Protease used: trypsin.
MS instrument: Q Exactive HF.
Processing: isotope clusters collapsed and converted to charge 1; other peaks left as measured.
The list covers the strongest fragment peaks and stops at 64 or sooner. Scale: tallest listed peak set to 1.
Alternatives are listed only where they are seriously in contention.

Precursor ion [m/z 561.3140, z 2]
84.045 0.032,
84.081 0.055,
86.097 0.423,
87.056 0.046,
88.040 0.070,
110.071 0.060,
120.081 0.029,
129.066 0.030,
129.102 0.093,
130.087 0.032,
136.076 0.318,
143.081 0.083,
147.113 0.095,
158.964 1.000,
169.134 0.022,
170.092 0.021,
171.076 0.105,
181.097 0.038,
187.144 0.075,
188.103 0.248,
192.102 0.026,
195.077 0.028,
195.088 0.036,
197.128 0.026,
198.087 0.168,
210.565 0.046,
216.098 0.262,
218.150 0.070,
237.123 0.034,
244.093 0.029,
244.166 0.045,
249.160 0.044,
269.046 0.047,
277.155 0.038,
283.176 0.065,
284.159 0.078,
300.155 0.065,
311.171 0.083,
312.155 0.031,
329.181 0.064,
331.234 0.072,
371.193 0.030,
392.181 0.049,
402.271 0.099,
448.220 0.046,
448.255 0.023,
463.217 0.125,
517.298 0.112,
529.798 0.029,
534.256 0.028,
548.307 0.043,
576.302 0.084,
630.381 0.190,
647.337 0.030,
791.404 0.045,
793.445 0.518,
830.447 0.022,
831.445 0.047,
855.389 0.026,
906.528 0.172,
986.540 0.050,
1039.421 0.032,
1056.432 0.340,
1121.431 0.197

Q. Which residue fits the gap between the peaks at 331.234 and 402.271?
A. The observed gap, 71.037, agrees with the residue mass of alanine (A), 71.037.

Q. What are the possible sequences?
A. NTIYLDALAK
Confidence: very strong, 99%

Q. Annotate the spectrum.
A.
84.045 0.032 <unassigned>,
84.081 0.055 <imm(K-NH3)>,
86.097 0.423 <imm(L/I)>,
87.056 0.046 <a1>,
88.040 0.070 <imm(D)>,
110.071 0.060 <unassigned>,
120.081 0.029 <unassigned>,
129.066 0.030 <unassigned>,
129.102 0.093 <y1-H2O>,
130.087 0.032 <y1-NH3>,
136.076 0.318 <imm(Y)>,
143.081 0.083 <unassigned>,
147.113 0.095 <y1>,
158.964 1.000 <unassigned>,
169.134 0.022 <unassigned>,
170.092 0.021 <unassigned>,
171.076 0.105 <unassigned>,
181.097 0.038 <unassigned>,
187.144 0.075 <unassigned>,
188.103 0.248 <a2>,
192.102 0.026 <unassigned>,
195.077 0.028 <unassigned>,
195.088 0.036 <unassigned>,
197.128 0.026 <unassigned>,
198.087 0.168 <b2-H2O>,
210.565 0.046 <unassigned>,
216.098 0.262 <b2>,
218.150 0.070 <y2>,
237.123 0.034 <unassigned>,
244.093 0.029 <unassigned>,
244.166 0.045 <unassigned>,
249.160 0.044 <internal IY-CO>,
269.046 0.047 <unassigned>,
277.155 0.038 <internal IY>,
283.176 0.065 <unassigned>,
284.159 0.078 <unassigned>,
300.155 0.065 <internal LDA>,
311.171 0.083 <b3-H2O>,
312.155 0.031 <b3-NH3>,
329.181 0.064 <b3>,
331.234 0.072 <y3>,
371.193 0.030 <internal DALA>,
392.181 0.049 <internal YLD>,
402.271 0.099 <y4>,
448.220 0.046 <unassigned>,
448.255 0.023 <unassigned>,
463.217 0.125 <internal YLDA>,
517.298 0.112 <y5>,
529.798 0.029 <unassigned>,
534.256 0.028 <unassigned>,
548.307 0.043 <unassigned>,
576.302 0.084 <unassigned>,
630.381 0.190 <y6>,
647.337 0.030 <unassigned>,
791.404 0.045 <unassigned>,
793.445 0.518 <y7>,
830.447 0.022 <unassigned>,
831.445 0.047 <unassigned>,
855.389 0.026 <unassigned>,
906.528 0.172 <y8>,
986.540 0.050 <unassigned>,
1039.421 0.032 <unassigned>,
1056.432 0.340 <unassigned>,
1121.431 0.197 <unassigned>

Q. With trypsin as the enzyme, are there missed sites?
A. The peptide contains none.

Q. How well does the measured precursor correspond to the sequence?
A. By calculation the m/z is 561.3137, which means an error of +0.6 ppm.